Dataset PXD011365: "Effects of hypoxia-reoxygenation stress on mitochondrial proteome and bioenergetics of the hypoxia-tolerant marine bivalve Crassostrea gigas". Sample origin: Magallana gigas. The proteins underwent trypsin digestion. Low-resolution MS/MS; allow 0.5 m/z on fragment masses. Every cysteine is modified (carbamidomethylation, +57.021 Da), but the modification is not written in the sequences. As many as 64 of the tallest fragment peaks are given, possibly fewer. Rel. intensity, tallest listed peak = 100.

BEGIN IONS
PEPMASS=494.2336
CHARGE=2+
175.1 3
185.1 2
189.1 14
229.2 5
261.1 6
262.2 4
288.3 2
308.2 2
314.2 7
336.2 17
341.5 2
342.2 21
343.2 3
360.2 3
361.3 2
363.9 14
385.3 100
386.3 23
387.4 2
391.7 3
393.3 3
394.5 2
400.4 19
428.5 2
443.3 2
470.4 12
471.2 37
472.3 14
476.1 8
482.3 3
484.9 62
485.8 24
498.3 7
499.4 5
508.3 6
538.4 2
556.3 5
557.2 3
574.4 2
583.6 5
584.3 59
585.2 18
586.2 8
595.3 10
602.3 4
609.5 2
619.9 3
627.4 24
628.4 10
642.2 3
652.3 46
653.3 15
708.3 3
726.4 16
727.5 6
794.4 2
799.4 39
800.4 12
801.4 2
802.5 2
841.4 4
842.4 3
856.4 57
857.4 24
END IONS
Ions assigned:
ion	m/z
y4	508.3
y5	595.3
y6	652.3
y7	799.4
y7^2	400.4
y8	856.4
b2	189.1
b3	336.2
b6	627.4
b7	726.4
b8	841.4
b7-H2O	708.3
a3	308.2
precursor-H2O^2	484.9
b6+i	628.4
y6+i	653.3
b7+i	727.5
y7+i	800.4
b8+i	842.4
y8+i	857.4
Peptide call: MGFGSFVDK - almost certain, 99%
Modifications: none
Formula: C45H66N10O13S
Mass error: -0.5 ppm
Cleavages seen: 8 of 8
Protein: Integrin beta-1 (CGI_10009280, K1QL04)
Organism: Magallana gigas
Order not fixed by the main ion series: none